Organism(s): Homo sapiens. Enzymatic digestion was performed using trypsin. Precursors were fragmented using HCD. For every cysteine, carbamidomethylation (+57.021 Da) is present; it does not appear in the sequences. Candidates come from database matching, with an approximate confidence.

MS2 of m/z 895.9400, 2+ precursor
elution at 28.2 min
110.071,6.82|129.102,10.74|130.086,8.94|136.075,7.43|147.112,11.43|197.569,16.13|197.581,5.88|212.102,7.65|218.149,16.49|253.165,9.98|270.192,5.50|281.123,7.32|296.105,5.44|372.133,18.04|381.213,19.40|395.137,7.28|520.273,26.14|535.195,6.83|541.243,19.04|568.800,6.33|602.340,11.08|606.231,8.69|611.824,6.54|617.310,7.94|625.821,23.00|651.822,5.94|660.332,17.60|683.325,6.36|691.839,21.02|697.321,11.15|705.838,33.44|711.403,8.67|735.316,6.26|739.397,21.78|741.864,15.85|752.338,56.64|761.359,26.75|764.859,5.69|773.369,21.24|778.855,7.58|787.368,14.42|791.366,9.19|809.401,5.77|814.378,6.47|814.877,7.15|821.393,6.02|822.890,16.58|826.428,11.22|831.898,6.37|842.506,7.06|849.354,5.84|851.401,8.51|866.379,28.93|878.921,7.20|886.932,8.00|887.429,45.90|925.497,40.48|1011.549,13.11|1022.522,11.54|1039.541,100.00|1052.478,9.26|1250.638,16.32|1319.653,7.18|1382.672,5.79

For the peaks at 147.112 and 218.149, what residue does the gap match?
Between the peaks lies a gap of 71.037, matching alanine (A), for which the residue mass is 71.037.

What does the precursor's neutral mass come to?
1789.865 Da, which is the difference m/z − 1.00728 multiplied by 2.

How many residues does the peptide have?
It contains 15 residues.

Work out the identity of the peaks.
110.071 Imm-H | 129.102 y1-H2O | 130.086 y1-NH3 | 136.075 Imm-Y | 147.112 y1 | 212.102 internal NP | 218.149 y2 | 253.165 b2-NH3 | 270.192 b2 | 372.133 internal PNC | 381.213 y3 | 395.137 internal CYA | 520.273 b9++ | 535.195 internal PNCY | 541.243 y4 | 568.800 b10++ | 602.340 b5 | 606.231 internal PNCYA | 617.310 b11-NH3++ | 625.821 b11++ | 697.321 b12-NH3++ | 705.838 b12++ | 711.403 a6 | 735.316 y6-NH3 | 739.397 b6 | 752.338 y6 | 778.855 b13-NH3++ | 787.368 b13++ | 809.401 b7-NH3 | 814.378 b14-NH3++ | 814.877 b14-NH3++ M+1 | 822.890 b14++ | 826.428 b7 | 849.354 y7-NH3 | 866.379 y7 | 886.932 parent-H2O++ | 887.429 parent-NH3++ | 925.497 b8 | 1011.549 a9 | 1022.522 b9-NH3 | 1039.541 b9 | 1052.478 y9 | 1250.638 b11

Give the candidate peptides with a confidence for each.
IRFANHSVNPNCYAK
Conf.: very strong, 99%

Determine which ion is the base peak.
The peak at m/z 1039.541 belongs to b9, i.e. the first 9 residues (IRFANHSVN), charge 1+.

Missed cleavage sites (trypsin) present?
1 skipped, after R2.

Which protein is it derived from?
Histone-lysine N-methyltransferase EZH1 (EZH1, Q92800), residues 685 to 699 (other genes whose proteins hold it: 1).

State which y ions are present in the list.
y1, y2, y3, y4, y6, y7 and y9.